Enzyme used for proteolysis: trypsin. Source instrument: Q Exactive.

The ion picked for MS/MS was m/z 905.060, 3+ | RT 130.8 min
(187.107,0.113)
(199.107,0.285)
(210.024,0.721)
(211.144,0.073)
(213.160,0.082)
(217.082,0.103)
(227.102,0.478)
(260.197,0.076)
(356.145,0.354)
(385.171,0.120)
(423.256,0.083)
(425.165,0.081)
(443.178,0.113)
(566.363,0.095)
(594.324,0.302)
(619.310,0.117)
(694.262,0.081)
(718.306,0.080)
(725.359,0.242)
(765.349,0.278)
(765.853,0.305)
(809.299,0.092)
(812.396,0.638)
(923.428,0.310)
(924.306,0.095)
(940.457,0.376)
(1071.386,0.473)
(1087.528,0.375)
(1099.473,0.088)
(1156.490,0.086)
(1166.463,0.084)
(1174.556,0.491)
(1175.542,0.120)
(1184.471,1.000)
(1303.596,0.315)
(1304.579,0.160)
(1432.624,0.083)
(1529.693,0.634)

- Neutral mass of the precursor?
  Multiplying (m/z − 1.00728) by 3 gives a neutral mass of 2712.158 Da.

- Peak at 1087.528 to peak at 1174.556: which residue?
  Observed 87.028, residue mass 87.032, matched to serine (S).

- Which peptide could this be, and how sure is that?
  #1 GC(cam)SC(cam)TKDDFLPEESFQSMGNYLK (very strong)

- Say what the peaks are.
  260.20 y2 | 423.26 y3 | 594.32 y5 | 725.36 y6 | 812.40 y7 | 940.46 y8 | 1087.53 y9 | 1174.56 y10 | 1303.60 y11 | 1529.69 y13 | 765.35 y13++ | 694.26 b6 | 809.30 b7 | 1071.39 b9 | 1184.47 b10 | 923.43 y8-NH3 | 1166.46 b10-H2O | 199.11 int. PE-CO | 211.14 int. LP | 217.08 int. ES | 227.10 int. PE | 356.15 int. PEE | 443.18 int. PEES | 718.31 int. PEESFQ | 765.85 y13++ 13C

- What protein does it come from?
  Cationic amino acid transporter 1 (CAT1, Q84MA5), residues 14 to 36 (other genes whose proteins hold it: 1).